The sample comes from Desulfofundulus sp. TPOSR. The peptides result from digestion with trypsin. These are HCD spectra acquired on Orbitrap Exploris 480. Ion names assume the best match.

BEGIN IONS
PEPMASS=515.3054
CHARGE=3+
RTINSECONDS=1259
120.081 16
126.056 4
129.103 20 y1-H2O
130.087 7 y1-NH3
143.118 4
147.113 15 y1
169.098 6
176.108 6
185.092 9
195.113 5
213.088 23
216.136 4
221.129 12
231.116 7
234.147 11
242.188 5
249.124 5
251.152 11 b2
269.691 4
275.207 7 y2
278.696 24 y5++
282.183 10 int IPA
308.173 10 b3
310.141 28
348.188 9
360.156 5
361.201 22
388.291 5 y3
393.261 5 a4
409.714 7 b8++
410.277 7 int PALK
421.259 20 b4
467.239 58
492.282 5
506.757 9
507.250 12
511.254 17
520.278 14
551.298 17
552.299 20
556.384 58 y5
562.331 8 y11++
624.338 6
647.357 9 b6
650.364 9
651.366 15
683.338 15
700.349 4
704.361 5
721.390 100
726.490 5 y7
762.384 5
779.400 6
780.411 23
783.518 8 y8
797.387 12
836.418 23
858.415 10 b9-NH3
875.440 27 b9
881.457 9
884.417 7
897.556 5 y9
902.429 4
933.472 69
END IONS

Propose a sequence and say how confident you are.
LHGIPENGGIPALKK
Certainty: very high, 99%
Not ruled out: none found

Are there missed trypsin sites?
The missed-cleavage count is 1, with no cut after K14.

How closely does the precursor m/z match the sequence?
By calculation the m/z is 515.3033, which means an error of +4.0 ppm.

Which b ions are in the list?
b2, b3, b4, b6, b8 and b9.